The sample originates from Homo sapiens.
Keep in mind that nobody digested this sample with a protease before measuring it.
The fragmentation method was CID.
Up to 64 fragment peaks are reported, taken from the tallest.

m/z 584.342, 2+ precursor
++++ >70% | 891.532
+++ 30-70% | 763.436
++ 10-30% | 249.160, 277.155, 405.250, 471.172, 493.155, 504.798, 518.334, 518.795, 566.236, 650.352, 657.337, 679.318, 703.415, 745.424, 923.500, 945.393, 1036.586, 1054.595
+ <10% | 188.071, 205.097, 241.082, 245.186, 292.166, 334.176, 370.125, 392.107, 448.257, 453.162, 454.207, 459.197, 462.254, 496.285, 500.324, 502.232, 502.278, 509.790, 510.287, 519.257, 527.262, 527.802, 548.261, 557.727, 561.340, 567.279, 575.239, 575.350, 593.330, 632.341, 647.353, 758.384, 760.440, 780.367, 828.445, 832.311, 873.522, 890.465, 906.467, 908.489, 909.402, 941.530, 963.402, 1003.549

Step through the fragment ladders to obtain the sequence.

Precursor: m/z 584.342; charge: 2+; neutral mass: 1166.669 Da.

The y ladder begins at 19.018 (water plus a proton) and is read from the C-terminus:
y2 245.186: +226.168 = a gap consistent with L/I + L/I
y? 593.330: +348.144 = unidentified residues
y? 650.352: +57.022 = G
y? 763.436: +113.084 = L/I
y? 891.532: +128.096 = K
y? 1054.595: +163.063 = Y
MH+ - last y ion: 113.08 = L/I

b series, read from the N-terminus, beginning at a proton (1.007):
b2 277.155: +276.148 = a gap that could be L/I + Y
b3 405.250: +128.095 = K
b4 518.334: +113.084 = L/I
b6 703.415: +185.081 = a gap that could be A + N, or G + Q
b7 760.440: +57.025 = G
b8 923.500: +163.060 = Y
b9 1036.586: +113.086 = L/I
Gap from the last b ion to MH+ - H2O: 113.08 = L/I

b 703.415 plus y 593.330 differs from the neutral mass plus two protons by 128.06 = Q

Match = IYKIGQGYLI, mass (calc.) = 1166.670 Da. The steps do not tell L from I, so the letters chosen there are not shown by the ladders.

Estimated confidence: very high
Peak assignments:
| m/z | ion |
|---|---|
| 245.186 | y2 |
| 593.330 | y5 |
| 650.352 | y6 |
| 763.436 | y7 |
| 891.532 | y8 |
| 1054.595 | y9 |
| 527.802 | y9++ |
| 277.155 | b2 |
| 405.250 | b3 |
| 518.334 | b4 |
| 703.415 | b6 |
| 760.440 | b7 |
| 923.500 | b8 |
| 462.254 | b8++ |
| 1036.586 | b9 |
| 518.795 | b9++ |
| 500.324 | b4-H2O |
| 906.467 | b8-NH3 |
| 509.790 | b9-H2O++ |
| 510.287 | b9-NH3++ |
| 249.160 | a2 |
| 292.166 | int(YK) |
| 334.176 | int(GYL) |